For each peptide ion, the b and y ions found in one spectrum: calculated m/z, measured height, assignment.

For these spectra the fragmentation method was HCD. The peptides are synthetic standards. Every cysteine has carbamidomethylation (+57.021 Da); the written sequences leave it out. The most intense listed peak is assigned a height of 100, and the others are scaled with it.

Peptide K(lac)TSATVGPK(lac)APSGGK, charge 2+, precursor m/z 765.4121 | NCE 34
147.11 Th, 4 "y1+";
204.13 Th, 3 "y2+";
261.16 Th, 9 "y3+";
302.17 Th, 34 "b2+";
348.19 Th, 7 "y4+";
359.19 Th, 2 "b7++";
389.20 Th, 16 "b3+";
407.23 Th, 2 "y8++";
435.74 Th, 3 "y9++";
445.24 Th, 100 "y5+";
460.24 Th, 7 "b4+";
516.28 Th, 36 "y6+";
561.29 Th, 4 "b5+";
660.36 Th, 2 "b6+";
716.39 Th, 5 "y7+";
717.38 Th, 2 "b7+";
813.45 Th, 31 "y8+";
814.43 Th, 11 "b8+";
870.47 Th, 99 "y9+";
969.54 Th, 30 "y10+";
1070.58 Th, 26 "y11+";
1141.62 Th, 13 "y12+";
1228.65 Th, 37 "y13+";
1329.70 Th, 7 "y14+"

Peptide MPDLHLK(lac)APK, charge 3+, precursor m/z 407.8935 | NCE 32
147.11 Th, 28 "y1+";
244.17 Th, 40 "y2+";
297.64 Th, 2 "b5++";
314.71 Th, 1 "y5++";
315.20 Th, 17 "y3+";
383.23 Th, 17 "y6++";
439.78 Th, 28 "y7++";
454.24 Th, 3 "b7++";
457.21 Th, 1 "b4+";
497.29 Th, 15 "y8++";
515.32 Th, 18 "y4+";
545.82 Th, 100 "y9++";
594.27 Th, 2 "b5+";
628.40 Th, 23 "y5+";
707.35 Th, 6 "b6+";
765.46 Th, 17 "y6+";
878.55 Th, 10 "y7+";
993.57 Th, 14 "y8+"

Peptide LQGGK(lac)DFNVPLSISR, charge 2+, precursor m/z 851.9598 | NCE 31
175.12 Th, 11 "y1+";
242.15 Th, 22 "b2+";
262.15 Th, 17 "y2+";
299.17 Th, 9 "b3+";
356.19 Th, 3 "b4+";
375.24 Th, 11 "y3+";
386.24 Th, 1 "y7++";
443.26 Th, 3 "y8++";
462.27 Th, 16 "y4+";
556.31 Th, 5 "b5+";
564.79 Th, 1 "b10++";
574.31 Th, 1 "y10++";
575.35 Th, 2 "y5+";
621.33 Th, 1 "b11++";
671.34 Th, 4 "b6+";
672.40 Th, 100 "y6+";
702.88 Th, 1 "y12++";
721.39 Th, 1 "b13++";
771.47 Th, 16 "y7+";
795.42 Th, 1 "y14++";
818.40 Th, 1 "b7+";
885.52 Th, 19 "y8+";
932.45 Th, 3 "b8+";
1031.52 Th, 6 "b9+";
1032.58 Th, 15 "y9+";
1128.57 Th, 1 "b10+";
1147.61 Th, 25 "y10+";
1328.68 Th, 1 "b12+";
1347.73 Th, 4 "y11+";
1404.75 Th, 4 "y12+";
1441.77 Th, 1 "b13+";
1461.77 Th, 28 "y13+";
1589.83 Th, 1 "y14+"

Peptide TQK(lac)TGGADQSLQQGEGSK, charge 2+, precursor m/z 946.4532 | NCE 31
147.11 Th, 31 "y1+";
230.11 Th, 77 "b2+";
234.14 Th, 25 "y2+";
291.17 Th, 36 "y3+";
420.21 Th, 32 "y4+";
430.23 Th, 100 "b3+";
477.23 Th, 68 "y5+";
531.26 Th, 29 "y10++";
531.28 Th, 29 "b4+";
605.29 Th, 43 "y6+";
644.31 Th, 32 "b12++";
681.32 Th, 26 "y14++";
716.36 Th, 78 "b7+";
733.35 Th, 46 "y7+";
831.38 Th, 15 "b8+";
831.90 Th, 10 "y16++";
846.43 Th, 31 "y8+";
895.93 Th, 22 "y17++";
933.46 Th, 44 "y9+";
959.44 Th, 3 "b9+";
1061.52 Th, 3 "y10+";
1176.55 Th, 36 "y11+";
1247.59 Th, 22 "y12+";
1304.61 Th, 22 "y13+";
1361.63 Th, 69 "y14+";
1462.68 Th, 54 "y15+";
1662.79 Th, 34 "y16+"